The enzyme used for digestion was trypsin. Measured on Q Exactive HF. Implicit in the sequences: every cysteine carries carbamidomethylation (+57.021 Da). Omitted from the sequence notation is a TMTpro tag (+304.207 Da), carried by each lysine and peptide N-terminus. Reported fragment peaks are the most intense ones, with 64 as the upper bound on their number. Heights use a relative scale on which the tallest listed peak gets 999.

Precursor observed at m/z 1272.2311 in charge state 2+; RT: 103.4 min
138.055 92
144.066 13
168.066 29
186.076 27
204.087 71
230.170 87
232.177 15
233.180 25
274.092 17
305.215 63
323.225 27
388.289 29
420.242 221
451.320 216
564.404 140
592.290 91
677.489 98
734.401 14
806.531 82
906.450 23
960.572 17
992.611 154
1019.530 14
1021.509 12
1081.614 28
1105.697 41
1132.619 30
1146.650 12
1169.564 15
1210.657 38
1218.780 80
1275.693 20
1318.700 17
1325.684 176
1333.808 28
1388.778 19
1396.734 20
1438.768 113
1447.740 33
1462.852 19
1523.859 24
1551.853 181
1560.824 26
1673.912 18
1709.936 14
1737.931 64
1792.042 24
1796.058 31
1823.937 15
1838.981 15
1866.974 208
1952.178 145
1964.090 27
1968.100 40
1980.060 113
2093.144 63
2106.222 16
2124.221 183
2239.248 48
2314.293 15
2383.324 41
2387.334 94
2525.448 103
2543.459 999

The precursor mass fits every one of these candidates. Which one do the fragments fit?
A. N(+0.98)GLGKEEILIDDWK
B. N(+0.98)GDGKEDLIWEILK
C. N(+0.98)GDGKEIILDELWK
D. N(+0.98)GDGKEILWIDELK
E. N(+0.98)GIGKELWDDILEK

Choice B (N(+0.98)GDGKEDLIWEILK). The b and y ions that match come to 5 for A, 22 for B, 10 for C, 12 for D and 7 for E.

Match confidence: 99%
Marked peaks:
2543.459 precursor
420.242 b1
451.320 y1
1866.974 b11
2124.221 y13
1551.853 b9
1325.684 b7
992.611 y5
1952.178 y11
564.404 y2
1980.060 b12
1438.768 b8
677.489 y3
592.290 b3
806.531 y4
1218.780 y7
1737.931 b10
2093.144 b13
305.215 cleaved tag
1105.697 y6
1210.657 b6
1081.614 b5
1333.808 y8
1523.859 a9
1462.852 y9
2106.222 y13-H2O
1838.981 a11
1709.936 a10
734.401 internal DGKE